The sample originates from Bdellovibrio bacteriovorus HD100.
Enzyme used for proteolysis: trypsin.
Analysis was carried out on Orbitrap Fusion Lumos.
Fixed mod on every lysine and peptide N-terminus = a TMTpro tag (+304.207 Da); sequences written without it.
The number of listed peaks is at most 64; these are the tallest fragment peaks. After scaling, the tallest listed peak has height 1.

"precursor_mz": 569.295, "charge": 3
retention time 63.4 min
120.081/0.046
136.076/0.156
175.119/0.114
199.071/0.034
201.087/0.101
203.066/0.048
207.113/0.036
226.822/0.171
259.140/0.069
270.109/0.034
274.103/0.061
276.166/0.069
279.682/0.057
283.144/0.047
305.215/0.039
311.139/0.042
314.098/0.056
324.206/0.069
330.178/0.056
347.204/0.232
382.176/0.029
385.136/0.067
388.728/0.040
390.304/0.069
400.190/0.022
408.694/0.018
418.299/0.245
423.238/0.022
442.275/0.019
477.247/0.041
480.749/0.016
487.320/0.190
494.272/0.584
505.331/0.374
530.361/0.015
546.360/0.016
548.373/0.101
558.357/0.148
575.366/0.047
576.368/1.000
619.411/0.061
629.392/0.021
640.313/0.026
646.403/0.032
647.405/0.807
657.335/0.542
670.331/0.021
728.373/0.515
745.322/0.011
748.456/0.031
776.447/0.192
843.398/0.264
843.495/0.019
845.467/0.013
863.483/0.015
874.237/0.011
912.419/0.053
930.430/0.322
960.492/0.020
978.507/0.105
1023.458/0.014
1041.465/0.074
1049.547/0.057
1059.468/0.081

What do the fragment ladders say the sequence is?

For the precursor at m/z 569.295 in charge state 3+, the neutral mass is 1704.863 Da.

y ladder as read from the C-terminus, with water plus a proton (19.018) as the base:
y1 175.119: +156.101 = R
y2 276.166: +101.047 = T
y3 347.204: +71.038 = A
y4 494.272: +147.068 = F
y5 657.335: +163.063 = Y
y6 728.373: +71.038 = A
y7 843.398: +115.025 = D
y8 930.430: +87.032 = S
y9 1059.468: +129.038 = E
The gap from the last y ion to the whole peptide (MH+) is 646.40, which corresponds to a gap consistent with R + W, after taking off the terminal +304.21

The b series is read from the N-terminus and starts from a proton (1.007):
b1 418.299: +417.292 = L/I with the terminal +304.21
b2 505.331: +87.032 = S
b3 576.368: +71.037 = A
b4 647.405: +71.037 = A
b5 776.447: +129.042 = E
b6 863.483: +87.036 = S
b7 978.507: +115.024 = D
b8 1049.547: +71.040 = A

Spectrum assigned to ISAAESDAYFATR (calc. 1704.864 Da). The mass differences alone cannot distinguish L from I.

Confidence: confident, 99%
Annotated peaks: b3 at 576.368; b4 at 647.405; y4 at 494.272; y5 at 657.335; y6 at 728.373; b2 at 505.331; y8 at 930.430; y7 at 843.398; b1 at 418.299; y3 at 347.204; b5 at 776.447; b2-H2O at 487.320; imm Y at 136.076; b3-H2O at 558.357; y1 at 175.119; b7 at 978.507; a3 at 548.373; internal AE at 201.087; y9 at 1059.468; y9-H2O at 1041.465; y2-NH3 at 259.140; a1 at 390.304; y2 at 276.166; a4 at 619.411; internal SDA at 274.103; b8 at 1049.547; y3-NH3 at 330.178; y8-H2O at 912.419; internal SD at 203.066; internal YF-CO at 283.144; imm F at 120.081; internal YF at 311.139; y4-NH3 at 477.247; whole tag at 305.215; a5 at 748.456; internal AYF at 382.176; y5-NH3 at 640.313; b4-H2O at 629.392; b7-H2O at 960.492; b6 at 863.483; b6-H2O at 845.467